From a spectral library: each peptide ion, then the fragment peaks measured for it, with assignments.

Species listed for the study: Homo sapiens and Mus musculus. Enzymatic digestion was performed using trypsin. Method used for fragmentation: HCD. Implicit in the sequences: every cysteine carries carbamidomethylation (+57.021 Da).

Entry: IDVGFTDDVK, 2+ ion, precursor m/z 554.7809
101.072 19
102.056 19
104.054 30
110.072 27
120.081 100 F immonium
129.103 74 y1-18
130.086 39 y1-17
133.043 23
136.076 56
143.118 32
144.081 22
147.113 55 y1
157.134 41
170.060 36
171.112 17
173.128 20
175.119 51
183.113 25
185.129 36
187.108 23
197.129 19
201.124 58 a2
215.139 25
216.114 56
218.151 28
229.118 63 b2
242.150 20
246.182 17 y2
249.123 26
577.280 21 y5
681.354 31
703.407 18
704.400 19
733.371 30
751.374 18
779.479 30
781.374 35 y7
832.448 20
863.444 38
880.434 21 y8
Estimated confidence: 99%